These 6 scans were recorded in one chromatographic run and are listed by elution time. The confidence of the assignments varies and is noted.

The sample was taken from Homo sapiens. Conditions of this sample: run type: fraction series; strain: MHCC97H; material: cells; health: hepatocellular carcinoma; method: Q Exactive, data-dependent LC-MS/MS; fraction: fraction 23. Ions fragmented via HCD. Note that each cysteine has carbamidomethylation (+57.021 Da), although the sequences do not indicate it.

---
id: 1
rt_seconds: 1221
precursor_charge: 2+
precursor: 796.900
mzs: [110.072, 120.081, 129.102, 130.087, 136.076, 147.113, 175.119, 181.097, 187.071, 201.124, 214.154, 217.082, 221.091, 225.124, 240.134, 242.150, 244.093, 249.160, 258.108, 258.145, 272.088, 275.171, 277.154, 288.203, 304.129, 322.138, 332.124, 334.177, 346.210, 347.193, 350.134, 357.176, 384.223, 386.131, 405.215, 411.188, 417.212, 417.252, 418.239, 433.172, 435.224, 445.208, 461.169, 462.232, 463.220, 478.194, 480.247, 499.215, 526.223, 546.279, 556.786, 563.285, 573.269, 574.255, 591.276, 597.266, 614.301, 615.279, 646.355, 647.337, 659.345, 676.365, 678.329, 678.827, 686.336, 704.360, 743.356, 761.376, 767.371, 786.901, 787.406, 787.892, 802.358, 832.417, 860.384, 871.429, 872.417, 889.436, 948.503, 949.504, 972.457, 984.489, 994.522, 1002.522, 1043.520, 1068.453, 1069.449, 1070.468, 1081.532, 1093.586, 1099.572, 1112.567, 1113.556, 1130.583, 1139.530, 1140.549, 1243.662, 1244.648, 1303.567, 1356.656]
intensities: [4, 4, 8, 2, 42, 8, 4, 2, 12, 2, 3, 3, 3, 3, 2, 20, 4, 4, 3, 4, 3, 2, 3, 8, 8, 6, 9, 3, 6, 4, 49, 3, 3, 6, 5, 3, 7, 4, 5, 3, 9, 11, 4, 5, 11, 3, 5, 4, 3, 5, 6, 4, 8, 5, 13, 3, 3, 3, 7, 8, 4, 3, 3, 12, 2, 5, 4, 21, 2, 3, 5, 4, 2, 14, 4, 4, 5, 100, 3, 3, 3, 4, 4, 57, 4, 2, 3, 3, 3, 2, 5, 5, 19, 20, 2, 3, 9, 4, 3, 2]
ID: EGYLQIGANTQ(+0.98)AAQK (likely, 80%); alternatively EGYLQIGAN(+0.98)TQAAQK (long shot, 15%)
Ions assigned, taking the likeliest candidate: 147.113 y1 +K, 275.171 y2 +Q, 346.210 y3 +A, 647.337 y6 +TQ(+0.98)A, 889.436 y9 +GAN, 1002.522 y10 +I, 1130.583 y11 +Q, 1243.662 y12 +L, 187.071 b2 +EG, 350.134 b3 +Y, 463.220 b4 +L, 591.276 b5 +Q, 704.360 b6 +I, 761.376 b7 +G, 832.417 b8 +A, 129.102 y1-H2O, 130.087 y1-NH3, 258.145 y2-NH3, 871.429 y9-H2O, 872.417 y9-NH3, 1112.567 y11-H2O, 1113.556 y11-NH3, 556.786 y11-H2O(2+), 332.124 b3-H2O, 445.208 b4-H2O, 573.269 b5-H2O, 574.255 b5-NH3, 322.138 a3, 435.224 a4, 563.285 a5, 676.365 a6, 787.892 prec-H2O(2+), 214.154 int(LQ-CO), 221.091 int(GY), 242.150 int(LQ), 249.160 int(YL-CO), 277.154 int(YL), 334.177 int(GYL), 405.215 int(YLQ), 462.232 int(GYLQ), 136.076 imm(Y)

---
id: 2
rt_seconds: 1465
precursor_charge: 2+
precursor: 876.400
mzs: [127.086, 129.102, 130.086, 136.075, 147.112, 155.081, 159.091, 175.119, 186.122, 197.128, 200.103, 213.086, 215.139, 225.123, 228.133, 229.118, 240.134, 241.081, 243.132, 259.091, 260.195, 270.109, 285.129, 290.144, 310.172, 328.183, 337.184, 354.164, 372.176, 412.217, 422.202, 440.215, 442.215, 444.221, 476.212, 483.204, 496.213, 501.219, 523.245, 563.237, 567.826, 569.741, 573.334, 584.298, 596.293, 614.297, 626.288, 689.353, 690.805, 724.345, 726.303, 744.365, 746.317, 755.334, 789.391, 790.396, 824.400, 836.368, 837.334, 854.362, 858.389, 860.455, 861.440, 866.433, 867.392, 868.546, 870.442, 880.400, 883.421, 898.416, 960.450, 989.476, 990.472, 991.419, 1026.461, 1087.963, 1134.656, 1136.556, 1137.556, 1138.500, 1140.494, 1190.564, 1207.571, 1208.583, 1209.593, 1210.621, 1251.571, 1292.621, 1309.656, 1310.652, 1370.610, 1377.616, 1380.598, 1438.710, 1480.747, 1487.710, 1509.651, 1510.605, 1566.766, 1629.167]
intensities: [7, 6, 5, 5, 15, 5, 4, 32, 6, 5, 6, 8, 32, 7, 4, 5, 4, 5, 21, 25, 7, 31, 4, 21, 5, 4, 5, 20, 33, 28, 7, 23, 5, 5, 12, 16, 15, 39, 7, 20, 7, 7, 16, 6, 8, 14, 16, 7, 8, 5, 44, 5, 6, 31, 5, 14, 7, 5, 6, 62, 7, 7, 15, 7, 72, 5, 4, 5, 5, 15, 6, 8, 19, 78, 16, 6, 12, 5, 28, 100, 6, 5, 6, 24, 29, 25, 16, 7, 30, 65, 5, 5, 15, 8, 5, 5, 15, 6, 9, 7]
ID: ELEEIFHQYSGEDR (near certain, 99%)
Intensity explained: 54%
Ions assigned: 175.119 y1 +R, 290.144 y2 +D, 476.212 y4 +GE, 563.237 y5 +S, 726.303 y6 +Y, 854.362 y7 +Q, 991.419 y8 +H, 496.213 y8(2+), 1138.500 y9 +F, 569.741 y9(2+), 1251.571 y10 +I, 626.288 y10(2+), 1380.598 y11 +E, 690.805 y11(2+), 1509.651 y12 +E, 755.334 y12(2+), 243.132 b2 +EL, 372.176 b3 +E, 501.219 b4 +E, 614.297 b5 +I, 898.416 b7 +FH, 836.368 y7-H2O, 837.334 y7-NH3, 746.317 y12-H2O(2+), 225.123 b2-H2O, 354.164 b3-H2O, 483.204 b4-H2O, 596.293 b5-H2O, 215.139 a2, 867.392 prec-H2O(2+), 241.081 int(EE-H2O), 259.091 int(EE), 136.075 imm(Y)

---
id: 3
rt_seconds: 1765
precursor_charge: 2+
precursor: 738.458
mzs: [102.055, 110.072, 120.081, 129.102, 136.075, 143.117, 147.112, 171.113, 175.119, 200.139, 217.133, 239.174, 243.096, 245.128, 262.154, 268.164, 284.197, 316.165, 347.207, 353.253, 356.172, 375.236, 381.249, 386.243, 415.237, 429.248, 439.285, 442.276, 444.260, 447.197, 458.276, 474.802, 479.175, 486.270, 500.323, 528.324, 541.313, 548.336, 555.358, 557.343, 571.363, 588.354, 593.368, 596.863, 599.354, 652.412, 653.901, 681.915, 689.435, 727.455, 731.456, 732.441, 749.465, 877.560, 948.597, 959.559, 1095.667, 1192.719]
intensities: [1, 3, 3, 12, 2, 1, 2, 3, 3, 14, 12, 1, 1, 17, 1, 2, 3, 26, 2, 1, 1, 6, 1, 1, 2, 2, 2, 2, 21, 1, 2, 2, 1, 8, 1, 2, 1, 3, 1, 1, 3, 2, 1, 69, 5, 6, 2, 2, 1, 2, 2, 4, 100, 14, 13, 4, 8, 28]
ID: LGIPFAKPPLGPLR (near certain, 99%)
Intensity explained: 88%
Ions assigned: 175.119 y1 +R, 442.276 y4 +GPL, 555.358 y5 +L, 652.412 y6 +P, 749.465 y7 +P, 375.236 y7(2+), 877.560 y8 +K, 439.285 y8(2+), 948.597 y9 +A, 474.802 y9(2+), 1095.667 y10 +F, 548.336 y10(2+), 1192.719 y11 +P, 596.863 y11(2+), 681.915 y13(2+) +GI, 171.113 b2 +LG, 284.197 b3 +I, 381.249 b4 +P, 599.354 b6 +FA, 727.455 b7 +K, 732.441 y7-NH3, 588.354 y11-NH3(2+), 143.117 a2, 353.253 a4, 571.363 a6, 200.139 int(AK), 217.133 int(PF-CO), 245.128 int(PF), 268.164 int(GIP), 316.165 int(PFA), 347.207 int(FAK), 429.248 int(IPFA), 444.260 int(PFAK), 541.313 int(PFAKP), 120.081 imm(F)

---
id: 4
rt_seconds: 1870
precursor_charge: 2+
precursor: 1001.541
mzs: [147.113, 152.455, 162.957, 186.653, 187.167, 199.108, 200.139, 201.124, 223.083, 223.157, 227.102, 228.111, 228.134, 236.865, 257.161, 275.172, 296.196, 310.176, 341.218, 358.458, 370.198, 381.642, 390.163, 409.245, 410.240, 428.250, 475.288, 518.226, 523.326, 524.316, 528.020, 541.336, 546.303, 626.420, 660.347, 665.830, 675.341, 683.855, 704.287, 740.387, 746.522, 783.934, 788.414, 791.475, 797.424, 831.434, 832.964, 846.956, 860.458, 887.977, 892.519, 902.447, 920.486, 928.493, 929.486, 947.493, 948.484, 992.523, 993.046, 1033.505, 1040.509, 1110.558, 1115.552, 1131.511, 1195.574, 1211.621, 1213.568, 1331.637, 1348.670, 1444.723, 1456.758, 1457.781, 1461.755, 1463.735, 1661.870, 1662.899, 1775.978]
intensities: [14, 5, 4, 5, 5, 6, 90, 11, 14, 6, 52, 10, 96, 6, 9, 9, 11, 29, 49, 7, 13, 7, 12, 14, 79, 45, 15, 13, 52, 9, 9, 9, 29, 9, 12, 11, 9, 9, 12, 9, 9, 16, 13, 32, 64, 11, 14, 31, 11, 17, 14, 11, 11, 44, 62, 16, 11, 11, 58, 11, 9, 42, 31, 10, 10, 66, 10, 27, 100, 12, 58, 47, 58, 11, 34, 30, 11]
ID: NILSILHTYSSLNHVYK (near certain, 99%)
Intensity explained: 69%
Ions assigned: 147.113 y1 +K, 310.176 y2 +Y, 409.245 y3 +V, 546.303 y4 +H, 660.347 y5 +N, 860.458 y7 +SL, 947.493 y8 +S, 1110.558 y9 +Y, 1211.621 y10 +T, 1348.670 y11 +H, 1461.755 y12 +L, 1661.870 y14 +SI, 831.434 y14(2+), 887.977 y15(2+) +L, 228.134 b2 +NI, 341.218 b3 +L, 428.250 b4 +S, 541.336 b5 +I, 791.475 b7 +LH, 892.519 b8 +T, 1456.758 b13, 797.424 b14(2+) +H, 846.956 b15(2+) +V, 928.493 b16(2+) +Y, 929.486 y8-H2O, 1331.637 y11-NH3, 665.830 y11-H2O(2+), 1444.723 y12-NH3, 410.240 b4-H2O, 523.326 b5-H2O, 524.316 b5-NH3, 788.414 b14-H2O(2+), 200.139 a2, 992.523 prec-H2O(2+), 201.124 int(LS)

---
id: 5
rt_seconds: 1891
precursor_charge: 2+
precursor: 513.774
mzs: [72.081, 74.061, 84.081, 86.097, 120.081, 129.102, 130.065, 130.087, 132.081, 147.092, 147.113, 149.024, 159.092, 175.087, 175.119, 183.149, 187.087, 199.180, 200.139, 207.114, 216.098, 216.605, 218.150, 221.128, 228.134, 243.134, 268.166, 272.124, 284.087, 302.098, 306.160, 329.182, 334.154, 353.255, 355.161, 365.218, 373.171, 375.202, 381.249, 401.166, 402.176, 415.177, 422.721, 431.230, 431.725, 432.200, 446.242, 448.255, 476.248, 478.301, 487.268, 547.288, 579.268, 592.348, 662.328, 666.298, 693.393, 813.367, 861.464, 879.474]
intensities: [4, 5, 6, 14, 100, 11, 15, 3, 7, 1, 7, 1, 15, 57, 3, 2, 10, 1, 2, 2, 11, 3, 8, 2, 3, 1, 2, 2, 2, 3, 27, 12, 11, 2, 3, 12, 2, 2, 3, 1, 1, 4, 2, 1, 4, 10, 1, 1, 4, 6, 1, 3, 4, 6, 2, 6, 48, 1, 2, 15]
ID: FWTNLFAK (near certain, 99%)
Intensity explained: 68%
Ions assigned: 147.113 y1 +K, 218.150 y2 +A, 365.218 y3 +F, 478.301 y4 +L, 592.348 y5 +N, 693.393 y6 +T, 879.474 y7 +W, 334.154 b2 +FW, 662.328 b5 +TNL, 129.102 y1-H2O, 130.087 y1-NH3, 200.139 y2-H2O, 861.464 y7-H2O, 431.230 y7-H2O(2+), 431.725 y7-NH3(2+), 306.160 a2, 216.098 int(TN), 228.134 int(NL), 329.182 int(TNL), 375.202 int(NLF), 402.176 int(WTN), 446.242 int(NLFA), 476.248 int(TNLF), 74.061 imm(T), 84.081 imm(K-NH3), 86.097 imm(L/I), 120.081 imm(F), 159.092 imm(W)

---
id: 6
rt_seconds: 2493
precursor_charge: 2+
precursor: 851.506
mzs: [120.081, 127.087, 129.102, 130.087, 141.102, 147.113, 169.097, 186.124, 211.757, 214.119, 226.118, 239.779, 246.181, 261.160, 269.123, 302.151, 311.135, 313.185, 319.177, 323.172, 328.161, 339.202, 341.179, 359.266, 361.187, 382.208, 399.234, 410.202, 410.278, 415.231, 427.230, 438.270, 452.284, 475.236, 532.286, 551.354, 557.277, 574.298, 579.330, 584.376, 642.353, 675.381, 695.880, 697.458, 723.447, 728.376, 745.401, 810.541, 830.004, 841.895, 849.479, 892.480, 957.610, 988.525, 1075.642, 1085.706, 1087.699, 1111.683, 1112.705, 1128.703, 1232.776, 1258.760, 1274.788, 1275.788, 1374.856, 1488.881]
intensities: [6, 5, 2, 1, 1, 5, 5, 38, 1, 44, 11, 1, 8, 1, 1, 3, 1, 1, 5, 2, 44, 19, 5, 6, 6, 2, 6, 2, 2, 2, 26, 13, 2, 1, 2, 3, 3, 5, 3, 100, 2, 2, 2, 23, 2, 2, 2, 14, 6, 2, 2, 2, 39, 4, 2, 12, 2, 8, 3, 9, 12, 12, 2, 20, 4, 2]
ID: NVNVFK(+43.01)FIIPQIVK (near certain, 99%)
Intensity explained: 86%
Ions assigned: 147.113 y1 +K, 246.181 y2 +V, 359.266 y3 +I, 584.376 y5 +PQ, 697.458 y6 +I, 810.541 y7 +I, 957.610 y8 +F, 1128.703 y9 +K(+43.01), 1275.788 y10 +F, 1374.856 y11 +V, 1488.881 y12 +N, 214.119 b2 +NV, 328.161 b3 +N, 427.230 b4 +V, 574.298 b5 +F, 745.401 b6 +K(+43.01), 892.480 b7 +F, 129.102 y1-H2O, 130.087 y1-NH3, 1111.683 y9-NH3, 1258.760 y10-NH3, 311.135 b3-NH3, 410.202 b4-NH3, 557.277 b5-NH3, 728.376 b6-NH3, 988.525 b8-NH3, 186.124 a2, 399.234 a4, 226.118 int(PQ), 261.160 int(FI), 313.185 int(VNV), 319.177 int(FK(+43.01)), 339.202 int(IPQ), 361.187 int(NVF), 438.270 int(PQIV), 452.284 int(IIPQ), 532.286 int(NVFK(+43.01)), 579.330 int(FK(+43.01)FI), 120.081 imm(F)